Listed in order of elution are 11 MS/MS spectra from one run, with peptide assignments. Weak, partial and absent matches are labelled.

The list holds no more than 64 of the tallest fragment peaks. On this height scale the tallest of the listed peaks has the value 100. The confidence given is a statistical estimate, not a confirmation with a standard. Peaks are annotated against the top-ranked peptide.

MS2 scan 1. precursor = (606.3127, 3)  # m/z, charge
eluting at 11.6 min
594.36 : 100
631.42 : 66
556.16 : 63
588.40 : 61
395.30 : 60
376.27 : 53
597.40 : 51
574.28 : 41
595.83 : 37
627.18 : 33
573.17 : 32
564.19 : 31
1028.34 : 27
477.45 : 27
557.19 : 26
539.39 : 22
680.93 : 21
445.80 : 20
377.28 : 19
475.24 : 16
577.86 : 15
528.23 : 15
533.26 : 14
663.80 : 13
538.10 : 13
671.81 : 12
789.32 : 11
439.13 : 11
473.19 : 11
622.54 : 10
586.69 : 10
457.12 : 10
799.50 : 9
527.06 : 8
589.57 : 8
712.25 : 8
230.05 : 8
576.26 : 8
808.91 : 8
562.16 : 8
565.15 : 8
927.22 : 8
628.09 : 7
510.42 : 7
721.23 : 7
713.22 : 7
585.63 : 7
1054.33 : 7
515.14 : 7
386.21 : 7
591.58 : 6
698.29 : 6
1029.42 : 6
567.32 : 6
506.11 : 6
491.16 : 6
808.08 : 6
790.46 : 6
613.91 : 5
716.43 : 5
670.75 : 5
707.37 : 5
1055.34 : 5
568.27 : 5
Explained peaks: y1 (376.27); y3 (564.19); y6 (789.32); y6(2+) (395.30); y7(2+) (445.80); y8(2+) (510.42); y9(2+) (567.32); y10(2+) (595.83); y11(2+) (631.42); y12(2+) (680.93); y13(2+) (716.43); b4 (386.21); b5 (457.12); b6 (556.16); b10 (927.22); b11 (1028.34); b13(2+) (591.58); b15(2+) (670.75); b16(2+) (721.23); y10-H2O(2+) (586.69); y12-H2O(2+) (671.81); y13-H2O(2+) (707.37); y15-H2O(2+) (799.50); b5-H2O (439.13); b6-H2O (538.10); b16-H2O(2+) (712.25); b7 or b14(2+) (627.18); y1 iso1 (377.28); b6 iso1 (557.19); y3 iso1 (565.15); y6 iso1 (790.46); b11 iso1 (1029.42)
Candidates:
1) SNPSAVAGNETPGASTK[TMT6plex] (99%)
Intensity explained: 53%; Protein's organism: Homo sapiens

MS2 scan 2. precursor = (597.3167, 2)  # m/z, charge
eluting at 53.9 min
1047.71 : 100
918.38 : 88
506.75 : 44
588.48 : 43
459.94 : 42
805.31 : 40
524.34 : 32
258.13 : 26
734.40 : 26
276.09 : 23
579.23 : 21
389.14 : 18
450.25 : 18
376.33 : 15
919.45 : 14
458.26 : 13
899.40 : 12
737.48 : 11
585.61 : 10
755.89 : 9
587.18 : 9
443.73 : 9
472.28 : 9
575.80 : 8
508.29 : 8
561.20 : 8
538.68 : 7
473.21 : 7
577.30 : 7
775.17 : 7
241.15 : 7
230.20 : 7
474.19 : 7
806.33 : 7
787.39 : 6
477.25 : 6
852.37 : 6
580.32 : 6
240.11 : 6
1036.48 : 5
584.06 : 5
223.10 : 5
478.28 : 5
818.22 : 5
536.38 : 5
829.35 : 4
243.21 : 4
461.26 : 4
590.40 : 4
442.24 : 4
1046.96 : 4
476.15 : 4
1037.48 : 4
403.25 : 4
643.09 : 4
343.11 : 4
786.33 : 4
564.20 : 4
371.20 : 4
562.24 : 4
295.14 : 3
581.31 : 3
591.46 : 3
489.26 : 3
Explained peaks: y2 (276.09); y3 (389.14); y4 (459.94); b3 (587.18); b4 (734.40); b5 (805.31); b6 (918.38); b7 (1047.71); y2-H2O (258.13); y3-H2O (371.20); y4-H2O (442.24); b5-H2O (787.39); p-H2O(2+) (588.48); b5 iso1 (806.33); b6 iso1 (919.45)
Candidates:
1) [TMT6plex]-DELFALEQ (99%)
Intensity explained: 53%; Protein's organism: Homo sapiens

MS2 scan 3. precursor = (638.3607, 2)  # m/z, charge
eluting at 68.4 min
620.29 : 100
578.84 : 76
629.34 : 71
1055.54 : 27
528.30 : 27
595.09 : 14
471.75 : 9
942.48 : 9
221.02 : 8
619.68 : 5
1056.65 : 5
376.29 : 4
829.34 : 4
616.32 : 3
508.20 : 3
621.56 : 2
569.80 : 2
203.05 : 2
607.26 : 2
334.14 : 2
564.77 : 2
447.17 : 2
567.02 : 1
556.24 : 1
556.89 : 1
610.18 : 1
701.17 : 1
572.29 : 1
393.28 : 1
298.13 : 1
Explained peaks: y2 (221.02); y3 (334.14); b3 (572.29); b5 (829.34); b6 (942.48); b7 (1055.54); y2-H2O (203.05); p-H2O(2+) (629.34); b7 iso1 (1056.65)
Candidates:
1) [TMT6plex]-VGWEQLLTT (99%)
Intensity explained: 33%

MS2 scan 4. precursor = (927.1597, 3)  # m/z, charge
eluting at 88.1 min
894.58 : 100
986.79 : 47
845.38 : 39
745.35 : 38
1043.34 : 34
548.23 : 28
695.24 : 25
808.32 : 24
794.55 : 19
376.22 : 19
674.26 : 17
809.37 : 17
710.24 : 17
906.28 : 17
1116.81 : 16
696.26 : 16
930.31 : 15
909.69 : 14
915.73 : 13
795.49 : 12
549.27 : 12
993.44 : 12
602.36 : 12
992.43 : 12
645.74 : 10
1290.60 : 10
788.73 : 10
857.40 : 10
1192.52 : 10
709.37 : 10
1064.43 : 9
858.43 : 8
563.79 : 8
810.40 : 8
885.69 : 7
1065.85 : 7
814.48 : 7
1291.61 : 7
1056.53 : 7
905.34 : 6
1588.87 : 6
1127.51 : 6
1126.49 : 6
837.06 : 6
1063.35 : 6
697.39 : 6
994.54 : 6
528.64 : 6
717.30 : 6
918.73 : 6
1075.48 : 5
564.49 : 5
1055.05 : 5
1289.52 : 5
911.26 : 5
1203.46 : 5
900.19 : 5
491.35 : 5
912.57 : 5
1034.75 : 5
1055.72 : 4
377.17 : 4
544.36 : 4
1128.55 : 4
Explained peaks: y1 (376.22); y2 (491.35); y3 (548.23); y4 (695.24); y5 (808.32); y7 (992.43); y9 (1192.52); y12(2+) (717.30); y16(2+) (912.57); b3 (544.36); b9 (1126.49); b10 (1289.52); b11(2+) (674.26); b12(2+) (709.37); b13(2+) (745.35); b14(2+) (794.55); b16(2+) (894.58); b17(2+) (930.31); b18(2+) (986.79); b19(2+) (1043.34); b20(2+) (1116.81); a6 (857.40); y1 iso1 (377.17); y3 iso1 (549.27)
Candidates:
1) [TMT6plex]-SINPDEAVAYGAAVQ[Deamidated]AAILM[Oxidation]GDK[TMT6plex] (70%)

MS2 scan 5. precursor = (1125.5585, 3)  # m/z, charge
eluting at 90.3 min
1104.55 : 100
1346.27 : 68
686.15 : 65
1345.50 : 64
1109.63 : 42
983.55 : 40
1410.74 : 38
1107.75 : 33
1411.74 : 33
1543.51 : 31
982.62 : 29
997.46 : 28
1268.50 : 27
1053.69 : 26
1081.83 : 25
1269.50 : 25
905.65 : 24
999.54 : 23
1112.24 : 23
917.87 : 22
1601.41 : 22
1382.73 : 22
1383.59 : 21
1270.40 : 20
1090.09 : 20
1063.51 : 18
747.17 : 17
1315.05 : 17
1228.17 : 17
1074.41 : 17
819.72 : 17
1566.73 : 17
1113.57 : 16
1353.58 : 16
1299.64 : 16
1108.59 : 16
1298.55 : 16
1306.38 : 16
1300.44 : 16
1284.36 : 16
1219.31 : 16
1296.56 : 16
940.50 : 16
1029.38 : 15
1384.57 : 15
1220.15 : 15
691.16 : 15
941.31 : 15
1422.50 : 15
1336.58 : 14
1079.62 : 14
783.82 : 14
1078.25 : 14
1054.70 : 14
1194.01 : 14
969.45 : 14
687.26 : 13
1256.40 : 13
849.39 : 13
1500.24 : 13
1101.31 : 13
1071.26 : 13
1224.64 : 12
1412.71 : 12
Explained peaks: y5 (691.16); y7 (969.45); y11 (1382.73); y13 (1566.73); y13(2+) (783.82); y19(2+) (1074.41); b9 (1298.55); b15(2+) (940.50); b16(2+) (997.46); b17(2+) (1053.69); b25(2+) (1543.51); b9 iso1 (1299.64); y11 iso1 (1383.59)
Candidates:
1) [TMT6plex]-LLEMNLM[Oxidation]HAPQVADAILGNQ[Deamidated]MFTHYDR (15%)
2) [TMT6plex]-LLEMNLM[Oxidation]HAPQVADAILGN[Deamidated]QMFTHYDR (10%)
3) [TMT6plex]-LLEM[Oxidation]NLMHAPQVADAILGN[Deamidated]QMFTHYDR (5%)

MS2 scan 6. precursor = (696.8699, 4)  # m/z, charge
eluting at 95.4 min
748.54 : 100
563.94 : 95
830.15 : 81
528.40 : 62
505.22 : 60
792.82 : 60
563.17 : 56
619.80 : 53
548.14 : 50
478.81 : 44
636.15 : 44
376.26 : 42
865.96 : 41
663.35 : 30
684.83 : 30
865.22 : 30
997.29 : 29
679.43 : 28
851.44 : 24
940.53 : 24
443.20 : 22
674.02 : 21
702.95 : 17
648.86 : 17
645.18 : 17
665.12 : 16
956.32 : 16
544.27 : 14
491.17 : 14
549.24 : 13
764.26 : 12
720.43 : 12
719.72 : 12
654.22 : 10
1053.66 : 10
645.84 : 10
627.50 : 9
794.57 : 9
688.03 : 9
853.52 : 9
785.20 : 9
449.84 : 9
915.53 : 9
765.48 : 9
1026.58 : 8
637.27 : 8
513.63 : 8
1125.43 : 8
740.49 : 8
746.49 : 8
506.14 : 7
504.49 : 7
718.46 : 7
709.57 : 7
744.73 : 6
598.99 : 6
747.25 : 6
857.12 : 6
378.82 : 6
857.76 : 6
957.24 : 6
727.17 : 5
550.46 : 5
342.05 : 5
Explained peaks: no assignments
Candidates: not identified

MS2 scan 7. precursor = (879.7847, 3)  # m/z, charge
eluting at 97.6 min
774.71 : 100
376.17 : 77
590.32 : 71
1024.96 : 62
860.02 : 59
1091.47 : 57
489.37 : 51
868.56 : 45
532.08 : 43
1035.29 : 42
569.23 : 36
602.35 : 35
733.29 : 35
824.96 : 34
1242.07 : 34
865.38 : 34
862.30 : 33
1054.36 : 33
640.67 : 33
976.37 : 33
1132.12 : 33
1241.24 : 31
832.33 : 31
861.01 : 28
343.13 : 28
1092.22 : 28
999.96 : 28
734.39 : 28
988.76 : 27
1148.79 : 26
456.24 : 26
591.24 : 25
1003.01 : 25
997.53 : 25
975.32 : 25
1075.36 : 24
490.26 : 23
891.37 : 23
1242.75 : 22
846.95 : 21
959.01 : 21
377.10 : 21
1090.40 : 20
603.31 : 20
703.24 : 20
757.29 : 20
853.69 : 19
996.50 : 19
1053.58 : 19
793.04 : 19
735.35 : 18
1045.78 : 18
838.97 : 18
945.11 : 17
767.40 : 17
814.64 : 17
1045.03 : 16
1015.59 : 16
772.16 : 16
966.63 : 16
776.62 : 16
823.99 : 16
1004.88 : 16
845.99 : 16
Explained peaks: y1 (376.17); y2 (489.37); y3 (590.32); y10(2+) (774.71); y11(2+) (832.33); y15(2+) (1035.29); y16(2+) (1091.47); b1 (343.13); b2 (456.24); b3 (569.23); b7 (975.32); b8 (1090.40); b15(2+) (1024.96); b16(2+) (1075.36); b15-H2O(2+) (1015.59); y1 iso1 (377.10); y3 iso1 (591.24)
Candidates:
1) [TMT6plex]-LLLAGYDDFNC[Carbamidomethyl]NVWDTLK[TMT6plex] and a sodium ion in place of a proton (+21.982 Da), position not fixed by the fragments (90%)
Protein's organism: Homo sapiens

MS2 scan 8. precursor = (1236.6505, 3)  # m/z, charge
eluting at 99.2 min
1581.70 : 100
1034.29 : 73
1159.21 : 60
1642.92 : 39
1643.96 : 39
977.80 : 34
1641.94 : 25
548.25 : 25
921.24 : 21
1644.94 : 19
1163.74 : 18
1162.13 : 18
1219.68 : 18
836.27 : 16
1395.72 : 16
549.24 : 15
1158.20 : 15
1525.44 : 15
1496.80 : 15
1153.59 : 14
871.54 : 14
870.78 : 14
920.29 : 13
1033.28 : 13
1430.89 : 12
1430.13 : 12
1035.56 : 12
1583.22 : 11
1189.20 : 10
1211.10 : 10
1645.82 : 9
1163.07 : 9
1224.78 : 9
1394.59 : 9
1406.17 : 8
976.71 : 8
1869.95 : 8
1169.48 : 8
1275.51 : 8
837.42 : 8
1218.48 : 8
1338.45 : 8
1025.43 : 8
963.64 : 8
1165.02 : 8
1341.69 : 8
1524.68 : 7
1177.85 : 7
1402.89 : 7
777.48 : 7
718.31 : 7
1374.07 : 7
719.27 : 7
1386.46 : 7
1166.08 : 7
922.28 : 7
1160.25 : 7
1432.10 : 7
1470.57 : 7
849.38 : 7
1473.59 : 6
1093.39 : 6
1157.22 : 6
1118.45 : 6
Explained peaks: y4 (548.25); y6 (718.31); y7 (849.38); y8 (920.29); y9 (1033.28); y12 (1402.89); y13 (1473.59); y15 (1641.94); y17 (1869.95); b5 (836.27); b7 (1093.39); b11(2+) (777.48); b13(2+) (870.78); b15(2+) (977.80); b16(2+) (1034.29); b19(2+) (1153.59); b22(2+) (1338.45); b23(2+) (1394.59); b24(2+) (1430.13); b26(2+) (1524.68); b5 iso1 (837.42)
Candidates:
1) [TMT6plex]-LQVEHPC[Carbamidomethyl]TEMVADVN[Deamidated]LPAAQLQIAMGIPLYR (75%)
2) [TMT6plex]-LQ[Deamidated]VEHPC[Carbamidomethyl]TEMVADVNLPAAQLQIAMGIPLYR (5%)
3) [TMT6plex]-LQVEHPC[Carbamidomethyl]TEMVADVNLPAAQLQIAMGIPLYR at M+1 (5%)
Protein's organism: Homo sapiens

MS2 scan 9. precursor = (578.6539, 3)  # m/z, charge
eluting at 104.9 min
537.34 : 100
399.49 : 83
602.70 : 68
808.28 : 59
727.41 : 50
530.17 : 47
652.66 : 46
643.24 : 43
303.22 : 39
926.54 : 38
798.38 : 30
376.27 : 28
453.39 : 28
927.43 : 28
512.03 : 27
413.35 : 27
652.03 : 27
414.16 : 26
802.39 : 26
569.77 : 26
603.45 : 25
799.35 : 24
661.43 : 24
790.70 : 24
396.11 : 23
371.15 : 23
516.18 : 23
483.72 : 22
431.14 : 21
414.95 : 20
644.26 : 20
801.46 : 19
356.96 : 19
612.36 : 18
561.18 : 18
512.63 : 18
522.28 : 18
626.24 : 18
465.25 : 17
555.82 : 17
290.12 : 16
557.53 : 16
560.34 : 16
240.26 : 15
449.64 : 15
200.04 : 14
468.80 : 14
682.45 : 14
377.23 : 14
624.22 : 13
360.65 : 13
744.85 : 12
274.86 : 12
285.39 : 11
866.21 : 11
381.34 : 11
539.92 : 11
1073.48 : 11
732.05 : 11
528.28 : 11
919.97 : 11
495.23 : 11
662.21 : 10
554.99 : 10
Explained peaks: y3 (303.22); y4 (431.14); y5 (530.17); y6 (661.43); y7 (808.28); b5 (727.41); b6 (798.38); b7 (926.54); b8 (1073.48); b8(2+) (537.34); b9(2+) (602.70); b10(2+) (652.66); y6-H2O or b10-H2O(2+) (643.24); b7 iso1 (927.43)
Candidates:
1) [TMT6plex]-IVGDLAQFMVQNGL (98%)
Intensity explained: 39%; Protein's organism: Homo sapiens

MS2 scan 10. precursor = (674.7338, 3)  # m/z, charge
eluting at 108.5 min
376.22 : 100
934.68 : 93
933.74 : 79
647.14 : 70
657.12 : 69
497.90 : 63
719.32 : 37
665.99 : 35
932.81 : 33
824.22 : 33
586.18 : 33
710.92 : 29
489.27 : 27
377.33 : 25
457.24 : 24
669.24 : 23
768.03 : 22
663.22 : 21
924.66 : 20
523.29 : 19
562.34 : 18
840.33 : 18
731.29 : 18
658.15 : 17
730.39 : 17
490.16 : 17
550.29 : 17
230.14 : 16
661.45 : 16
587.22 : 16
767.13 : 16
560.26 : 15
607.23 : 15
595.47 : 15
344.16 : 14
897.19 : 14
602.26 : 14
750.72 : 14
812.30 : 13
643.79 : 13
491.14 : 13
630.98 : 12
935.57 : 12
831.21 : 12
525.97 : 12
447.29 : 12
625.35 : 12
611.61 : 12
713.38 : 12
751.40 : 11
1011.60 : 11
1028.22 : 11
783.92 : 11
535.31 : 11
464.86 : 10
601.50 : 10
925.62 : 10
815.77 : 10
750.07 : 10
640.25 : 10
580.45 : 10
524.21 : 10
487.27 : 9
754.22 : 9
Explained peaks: y1 (376.22); y2 (489.27); y3 (602.26); y4 (730.39); y6(2+) (497.90); y10(2+) (719.32); y11(2+) (783.92); b1 (344.16); b2 (457.24); b3 (586.18); b9(2+) (647.14); b10(2+) (710.92); b12(2+) (824.22); y4-NH3 (713.38); y7(2+) or b8-H2O(2+) (562.34); y1 iso1 (377.33); b3 iso1 (587.22)
Candidates:
1) [TMT6plex]-NLELLSEIEQLIK[TMT6plex] and a sodium ion in place of a proton (+21.982 Da), position not fixed by the fragments (90%)
Protein's organism: Homo sapiens

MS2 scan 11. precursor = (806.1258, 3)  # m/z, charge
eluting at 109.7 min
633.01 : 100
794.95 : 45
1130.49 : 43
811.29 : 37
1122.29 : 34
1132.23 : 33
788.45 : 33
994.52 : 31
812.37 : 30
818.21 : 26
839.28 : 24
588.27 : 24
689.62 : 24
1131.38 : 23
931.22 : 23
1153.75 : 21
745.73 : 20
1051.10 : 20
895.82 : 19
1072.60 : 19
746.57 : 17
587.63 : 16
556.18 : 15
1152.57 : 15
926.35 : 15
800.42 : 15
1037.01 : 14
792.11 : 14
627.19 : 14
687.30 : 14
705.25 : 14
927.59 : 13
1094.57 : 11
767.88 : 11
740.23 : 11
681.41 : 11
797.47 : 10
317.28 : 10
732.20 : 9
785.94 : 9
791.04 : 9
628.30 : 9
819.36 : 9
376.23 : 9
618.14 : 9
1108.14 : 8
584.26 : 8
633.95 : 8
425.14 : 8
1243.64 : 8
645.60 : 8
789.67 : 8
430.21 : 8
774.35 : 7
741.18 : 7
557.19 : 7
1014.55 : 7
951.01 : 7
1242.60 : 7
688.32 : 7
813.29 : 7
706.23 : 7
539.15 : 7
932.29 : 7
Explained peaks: y5 (556.18); y6 (627.19); y7 (740.23); y8 (811.29); y9 (926.35); y11 (1152.57); y19(2+) (994.52); b2 (430.21); b4 (618.14); b5 (705.25); b6 (818.21); b8 (1014.55); b10(2+) (633.01); b11(2+) (689.62); b12(2+) (745.73); b16(2+) (931.22); y5-NH3 (539.15); b5-H2O (687.30); y5 iso1 (557.19); b5-H2O iso1 (688.32); b5 iso1 (706.23); b6 iso1 (819.36)
Candidates:
1) [TMT6plex]-SISTSLPVLDLIDAIAPNAVR + a sodium ion in place of a proton (+21.982 Da) (site open) (90%)
Protein's organism: Homo sapiens

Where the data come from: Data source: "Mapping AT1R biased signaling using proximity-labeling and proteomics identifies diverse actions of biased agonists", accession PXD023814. The sample under study is from Homo sapiens. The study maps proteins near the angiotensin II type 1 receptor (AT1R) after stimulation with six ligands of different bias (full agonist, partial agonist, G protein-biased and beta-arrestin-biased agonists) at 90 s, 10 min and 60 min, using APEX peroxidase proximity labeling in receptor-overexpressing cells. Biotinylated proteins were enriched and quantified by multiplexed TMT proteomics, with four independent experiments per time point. Sample conditions: material: cells (streptavidin-enriched proximity-labeled proteins); genotype: doxycycline-inducible AT1R-APEX overexpression; extract: biotin-streptavidin enrichment; method: TMT multiplexed labeling, Orbitrap. The peptides result from digestion with trypsin. These are CID spectra. Fragments were measured at unit resolution, so match them within 0.5 m/z.